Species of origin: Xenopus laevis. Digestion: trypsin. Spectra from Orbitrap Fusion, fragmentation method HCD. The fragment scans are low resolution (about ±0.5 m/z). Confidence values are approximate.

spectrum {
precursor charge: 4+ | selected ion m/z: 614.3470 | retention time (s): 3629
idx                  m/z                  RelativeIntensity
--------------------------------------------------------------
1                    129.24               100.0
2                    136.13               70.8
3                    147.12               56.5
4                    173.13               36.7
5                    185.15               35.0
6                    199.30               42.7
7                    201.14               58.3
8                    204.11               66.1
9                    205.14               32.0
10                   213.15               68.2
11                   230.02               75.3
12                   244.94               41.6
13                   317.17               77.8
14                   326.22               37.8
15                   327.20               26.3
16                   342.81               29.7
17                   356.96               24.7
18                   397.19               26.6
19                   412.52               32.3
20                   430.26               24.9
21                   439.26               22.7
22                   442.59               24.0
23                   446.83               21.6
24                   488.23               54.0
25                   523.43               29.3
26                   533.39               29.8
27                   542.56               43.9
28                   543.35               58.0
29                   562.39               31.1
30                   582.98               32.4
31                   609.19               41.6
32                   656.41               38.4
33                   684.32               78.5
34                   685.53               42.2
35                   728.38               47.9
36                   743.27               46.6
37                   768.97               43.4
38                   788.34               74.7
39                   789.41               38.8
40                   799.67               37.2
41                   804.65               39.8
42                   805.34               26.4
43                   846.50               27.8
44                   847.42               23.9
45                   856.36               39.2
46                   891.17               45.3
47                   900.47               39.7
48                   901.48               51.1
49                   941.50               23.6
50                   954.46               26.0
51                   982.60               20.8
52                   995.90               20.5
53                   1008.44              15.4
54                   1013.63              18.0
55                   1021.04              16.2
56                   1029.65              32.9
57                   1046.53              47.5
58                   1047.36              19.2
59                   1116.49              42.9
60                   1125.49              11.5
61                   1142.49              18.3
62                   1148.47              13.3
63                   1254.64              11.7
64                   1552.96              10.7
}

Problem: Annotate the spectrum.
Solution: y1 = 147.12; y2 = 204.11; b2 = 230.02; y3 = 317.17; y4 = 430.26; b15+++ = 533.39; y5 = 543.35; y6 = 656.41; y14++ = 728.38; b15++ = 799.67; b16++ = 856.36; y9-NH3 = 954.46

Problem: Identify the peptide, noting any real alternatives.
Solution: TQTVGDRLKEAGNINNSLLILGK
P(correct): 99%